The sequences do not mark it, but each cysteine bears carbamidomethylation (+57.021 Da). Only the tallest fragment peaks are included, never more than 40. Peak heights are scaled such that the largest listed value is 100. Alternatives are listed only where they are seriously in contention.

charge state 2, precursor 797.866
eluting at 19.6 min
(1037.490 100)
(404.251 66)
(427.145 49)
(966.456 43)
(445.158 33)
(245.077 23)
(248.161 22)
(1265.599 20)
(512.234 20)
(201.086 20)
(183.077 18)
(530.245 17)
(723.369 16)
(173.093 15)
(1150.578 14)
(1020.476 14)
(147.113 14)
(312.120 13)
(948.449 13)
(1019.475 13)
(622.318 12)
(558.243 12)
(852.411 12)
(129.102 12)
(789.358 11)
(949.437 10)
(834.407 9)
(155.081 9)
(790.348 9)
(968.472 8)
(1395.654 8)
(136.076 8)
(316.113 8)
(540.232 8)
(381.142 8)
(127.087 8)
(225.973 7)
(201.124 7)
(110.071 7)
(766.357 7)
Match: EAEDIANETW(+31.99)GVTK, probability 0.90
Monoisotopic mass: 1593.7158 Da; Backbone bonds with an ion: 11 of 13; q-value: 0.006; Observed mass: 1593.717 Da
Annotated peaks: {"y1": 147.113, "y2": 248.161, "y4": 404.251, "y5": 622.318, "y6": 723.369, "y7": 852.411, "y8": 966.456, "y9": 1037.490, "y10": 1150.578, "y11": 1265.599, "b2": 201.086, "b4": 445.158, "b5": 558.243, "y1-H2O": 129.102, "y7-H2O": 834.407, "y8-H2O": 948.449, "y8-NH3": 949.437, "y9-H2O": 1019.475, "y9-NH3": 1020.476, "b2-H2O": 183.077, "b3-H2O": 312.120, "b4-H2O": 427.145, "b5-H2O": 540.232, "a2": 173.093, "a5": 530.245, "parent-NH3²⁺": 789.358, "int(VT)": 201.124, "int(ED)": 245.077, "int(AED)": 316.113}

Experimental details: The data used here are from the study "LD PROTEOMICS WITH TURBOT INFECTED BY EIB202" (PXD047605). The origin of the sample is Scophthalmus maximus. For digestion, trypsin was used. Instrument: Q Exactive HF; fragmentation: HCD.